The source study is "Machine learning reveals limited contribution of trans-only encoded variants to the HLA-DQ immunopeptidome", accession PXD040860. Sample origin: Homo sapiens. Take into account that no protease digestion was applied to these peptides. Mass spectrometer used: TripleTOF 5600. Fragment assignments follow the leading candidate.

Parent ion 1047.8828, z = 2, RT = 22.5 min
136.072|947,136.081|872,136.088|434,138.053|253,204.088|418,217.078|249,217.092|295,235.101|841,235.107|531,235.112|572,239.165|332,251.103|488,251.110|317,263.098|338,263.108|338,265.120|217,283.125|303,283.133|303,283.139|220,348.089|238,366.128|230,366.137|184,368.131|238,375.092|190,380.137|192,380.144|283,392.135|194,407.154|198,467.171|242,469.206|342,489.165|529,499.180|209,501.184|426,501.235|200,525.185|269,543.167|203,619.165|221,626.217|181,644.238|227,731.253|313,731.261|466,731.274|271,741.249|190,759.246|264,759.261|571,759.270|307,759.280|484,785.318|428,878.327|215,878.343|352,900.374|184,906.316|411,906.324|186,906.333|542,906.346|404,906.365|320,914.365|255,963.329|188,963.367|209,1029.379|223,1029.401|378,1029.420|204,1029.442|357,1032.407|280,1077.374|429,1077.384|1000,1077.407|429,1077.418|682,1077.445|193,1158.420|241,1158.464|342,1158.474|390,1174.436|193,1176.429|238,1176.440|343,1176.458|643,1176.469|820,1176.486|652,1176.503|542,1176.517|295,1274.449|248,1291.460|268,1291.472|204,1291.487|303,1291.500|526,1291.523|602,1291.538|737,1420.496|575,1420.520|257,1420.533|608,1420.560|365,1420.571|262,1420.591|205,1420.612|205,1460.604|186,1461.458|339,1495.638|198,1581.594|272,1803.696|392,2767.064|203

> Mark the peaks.
y2 (283.125), b2 (263.098), b6 (759.261), b7 (906.324), b8 (963.329), b9 (1077.384), b10 (1176.458), b11 (1291.487), b12 (1420.533), y2-H2O (265.120), y3-H2O (380.144), y4-H2O (467.171), b4-H2O (489.165), b6-H2O (741.249), b10-H2O (1158.464), b11-NH3 (1274.449), a2 (235.107), a6 (731.261), a7 (878.327)

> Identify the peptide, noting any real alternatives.
* DFEDDHFGNVDECSSDYT	0.98

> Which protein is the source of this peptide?
Lysosome-associated membrane glycoprotein 3 (LAMP3, Q9UQV4), residues 364 to 381.

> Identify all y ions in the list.
y2.

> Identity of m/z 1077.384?
m/z 1077.384: b9, the first 9 residues (DFEDDHFGN), charge 1+.